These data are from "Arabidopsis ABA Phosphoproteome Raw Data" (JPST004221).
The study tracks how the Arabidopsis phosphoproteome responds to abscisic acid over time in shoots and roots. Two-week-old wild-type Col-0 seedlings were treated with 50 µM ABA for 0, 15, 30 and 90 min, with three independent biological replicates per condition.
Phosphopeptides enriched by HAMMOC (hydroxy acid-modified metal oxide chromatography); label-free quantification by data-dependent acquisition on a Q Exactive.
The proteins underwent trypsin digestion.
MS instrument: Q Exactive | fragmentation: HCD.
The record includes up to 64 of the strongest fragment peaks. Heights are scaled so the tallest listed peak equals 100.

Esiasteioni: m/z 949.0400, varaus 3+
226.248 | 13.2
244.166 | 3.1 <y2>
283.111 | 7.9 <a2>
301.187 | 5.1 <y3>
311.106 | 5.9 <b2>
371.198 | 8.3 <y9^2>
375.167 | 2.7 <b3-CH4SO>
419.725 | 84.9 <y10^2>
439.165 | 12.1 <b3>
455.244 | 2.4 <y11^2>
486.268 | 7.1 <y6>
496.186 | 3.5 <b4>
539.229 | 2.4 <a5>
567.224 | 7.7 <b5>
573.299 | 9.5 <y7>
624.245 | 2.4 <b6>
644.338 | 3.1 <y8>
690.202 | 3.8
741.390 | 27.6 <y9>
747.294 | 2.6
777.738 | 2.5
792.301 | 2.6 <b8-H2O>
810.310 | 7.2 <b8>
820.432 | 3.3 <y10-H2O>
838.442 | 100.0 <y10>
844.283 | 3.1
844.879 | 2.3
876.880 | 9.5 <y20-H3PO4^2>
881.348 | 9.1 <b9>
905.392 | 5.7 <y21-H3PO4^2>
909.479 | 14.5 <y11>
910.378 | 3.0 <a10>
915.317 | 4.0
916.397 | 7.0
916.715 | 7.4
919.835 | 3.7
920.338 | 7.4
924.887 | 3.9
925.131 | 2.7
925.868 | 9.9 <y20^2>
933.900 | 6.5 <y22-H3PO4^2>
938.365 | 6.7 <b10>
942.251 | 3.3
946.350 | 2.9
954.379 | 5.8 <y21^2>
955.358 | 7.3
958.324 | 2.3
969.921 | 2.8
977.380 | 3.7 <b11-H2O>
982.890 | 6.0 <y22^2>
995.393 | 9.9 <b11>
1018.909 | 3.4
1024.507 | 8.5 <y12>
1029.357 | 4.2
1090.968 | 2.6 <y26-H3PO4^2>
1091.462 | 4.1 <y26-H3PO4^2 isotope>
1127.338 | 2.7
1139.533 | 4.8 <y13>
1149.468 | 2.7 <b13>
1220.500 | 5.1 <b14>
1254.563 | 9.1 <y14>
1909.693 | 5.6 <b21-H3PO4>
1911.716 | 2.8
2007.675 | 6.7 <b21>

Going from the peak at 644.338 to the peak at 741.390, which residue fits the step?
Subtraction gives 97.052, which matches the residue mass of proline (P) (97.053).

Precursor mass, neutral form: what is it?
A neutral mass of 2844.098 Da follows from (m/z − 1.00728) × 3.

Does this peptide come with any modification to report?
Yep: oxidation on M1, phosphorylation on S15 and oxidation on M17.

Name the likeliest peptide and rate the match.
M[Oxidation]YQGAGGEAGGPGAS[Phospho]GM[Oxidation]DDDAPPASGGAGPK (99%)